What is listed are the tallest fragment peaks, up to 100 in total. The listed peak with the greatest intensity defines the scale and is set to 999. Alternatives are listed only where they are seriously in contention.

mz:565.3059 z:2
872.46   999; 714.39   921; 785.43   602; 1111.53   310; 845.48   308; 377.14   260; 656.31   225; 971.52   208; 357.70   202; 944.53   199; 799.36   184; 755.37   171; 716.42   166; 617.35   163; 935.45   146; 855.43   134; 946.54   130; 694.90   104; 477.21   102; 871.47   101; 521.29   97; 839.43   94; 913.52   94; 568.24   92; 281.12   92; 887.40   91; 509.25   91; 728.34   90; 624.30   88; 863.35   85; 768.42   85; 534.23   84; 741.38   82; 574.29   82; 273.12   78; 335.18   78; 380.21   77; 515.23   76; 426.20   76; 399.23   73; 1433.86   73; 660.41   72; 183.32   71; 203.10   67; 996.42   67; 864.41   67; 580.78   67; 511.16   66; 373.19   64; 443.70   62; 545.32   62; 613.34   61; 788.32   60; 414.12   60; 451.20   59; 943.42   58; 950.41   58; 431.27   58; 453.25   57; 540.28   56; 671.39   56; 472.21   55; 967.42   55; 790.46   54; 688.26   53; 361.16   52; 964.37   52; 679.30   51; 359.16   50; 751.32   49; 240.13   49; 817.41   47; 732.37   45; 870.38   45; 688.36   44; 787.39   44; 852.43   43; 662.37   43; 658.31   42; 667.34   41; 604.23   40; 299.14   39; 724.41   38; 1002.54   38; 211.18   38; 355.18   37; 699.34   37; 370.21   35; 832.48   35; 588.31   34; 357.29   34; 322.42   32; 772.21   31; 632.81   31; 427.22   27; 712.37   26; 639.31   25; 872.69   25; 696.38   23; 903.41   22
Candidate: ASVSAPWLGNK (0.99)
Modified residues: none; Calculated monoisotopic mass: 1128.5928 Da; Precursor mass error: +4.0 ppm; Intensity explained: 34%; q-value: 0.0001; Source protein: 2,4-dienoyl-CoA reductase (SAMN05444388_101778, A0A1M5HB01); Species: Flavobacterium johnsoniae; Neutral mass: 1128.597 Da
Peak labels: 431.27 is y4; 617.35 is y5; 714.39 is y6; 357.70 is y6^2; 785.43 is y7; 872.46 is y8; 971.52 is y9; 699.34 is b7; 768.42 is y7-17; 855.43 is y8-17; 240.13 is b3-18; 355.18 is int(APW)

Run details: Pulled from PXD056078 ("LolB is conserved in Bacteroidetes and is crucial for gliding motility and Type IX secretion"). Species of origin: Flavobacterium johnsoniae. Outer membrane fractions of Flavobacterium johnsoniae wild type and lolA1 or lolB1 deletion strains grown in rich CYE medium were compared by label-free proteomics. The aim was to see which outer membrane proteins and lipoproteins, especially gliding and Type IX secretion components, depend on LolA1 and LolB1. Protein digestion was performed with trypsin. The mass spectrometer used for acquisition was timsTOF Pro.